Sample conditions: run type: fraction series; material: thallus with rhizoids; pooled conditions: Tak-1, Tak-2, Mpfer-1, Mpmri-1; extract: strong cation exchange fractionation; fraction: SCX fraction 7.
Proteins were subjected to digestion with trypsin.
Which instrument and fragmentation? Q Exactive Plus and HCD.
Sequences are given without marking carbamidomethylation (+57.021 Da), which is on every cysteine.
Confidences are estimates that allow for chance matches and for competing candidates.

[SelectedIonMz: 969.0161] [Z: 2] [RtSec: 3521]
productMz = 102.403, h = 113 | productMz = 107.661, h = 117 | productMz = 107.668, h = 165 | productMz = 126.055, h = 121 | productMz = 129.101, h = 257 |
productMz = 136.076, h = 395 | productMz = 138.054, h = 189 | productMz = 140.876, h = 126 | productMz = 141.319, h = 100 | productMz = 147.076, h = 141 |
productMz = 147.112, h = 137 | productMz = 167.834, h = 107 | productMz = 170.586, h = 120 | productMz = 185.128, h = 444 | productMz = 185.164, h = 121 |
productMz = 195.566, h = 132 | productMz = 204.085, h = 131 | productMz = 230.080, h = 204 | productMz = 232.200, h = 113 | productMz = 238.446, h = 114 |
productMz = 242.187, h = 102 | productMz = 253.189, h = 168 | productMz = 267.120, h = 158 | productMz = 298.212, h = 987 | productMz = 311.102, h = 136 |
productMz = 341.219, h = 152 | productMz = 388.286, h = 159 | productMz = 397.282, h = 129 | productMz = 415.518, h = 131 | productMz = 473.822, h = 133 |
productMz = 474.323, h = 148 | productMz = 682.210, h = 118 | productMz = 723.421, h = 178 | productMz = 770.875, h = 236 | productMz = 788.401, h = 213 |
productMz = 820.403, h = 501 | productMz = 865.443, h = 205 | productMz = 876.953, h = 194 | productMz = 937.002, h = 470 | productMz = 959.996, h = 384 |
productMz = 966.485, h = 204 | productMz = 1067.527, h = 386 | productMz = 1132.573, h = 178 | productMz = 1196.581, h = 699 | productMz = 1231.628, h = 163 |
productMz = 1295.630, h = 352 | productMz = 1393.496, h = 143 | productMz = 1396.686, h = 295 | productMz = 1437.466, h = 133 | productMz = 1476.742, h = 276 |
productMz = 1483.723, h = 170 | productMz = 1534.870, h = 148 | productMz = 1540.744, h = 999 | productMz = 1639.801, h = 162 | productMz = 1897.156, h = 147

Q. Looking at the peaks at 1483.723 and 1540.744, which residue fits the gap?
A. The gap comes to 57.021. The residue that fits is glycine (G), residue mass 57.021.

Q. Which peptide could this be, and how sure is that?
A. LAIVGSTVETTNM[+15.9949]SELKK (secure)

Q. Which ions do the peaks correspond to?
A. 147.11 (y1); 388.29 (y3); 865.44 (y7); 966.49 (y8); 1067.53 (y9); 1196.58 (y10); 1295.63 (y11); 1396.69 (y12); 1483.72 (y13); 1540.74 (y14); 770.88 (y14^2); 1639.80 (y15); 820.40 (y15^2); 876.95 (y16^2); 185.13 (b2); 298.21 (b3); 397.28 (b4); 129.10 (y1-H2O); 1132.57 (y10-CH4SO); 1476.74 (y14-CH4SO); 960.00 (prec-H2O^2); 242.19 (internal LK); 341.22 (internal AIVG)

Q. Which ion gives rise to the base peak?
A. m/z 1540.744 is identified as y14, representing the last 14 residues (GSTVETTNMSELKK), charge 1+.

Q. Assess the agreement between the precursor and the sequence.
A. Theoretical m/z 969.0166; mass error -0.5 ppm.

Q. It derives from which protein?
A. PITH domain-containing protein (AXG93_1992s1020, A0A176VJ70), residues 152 to 169.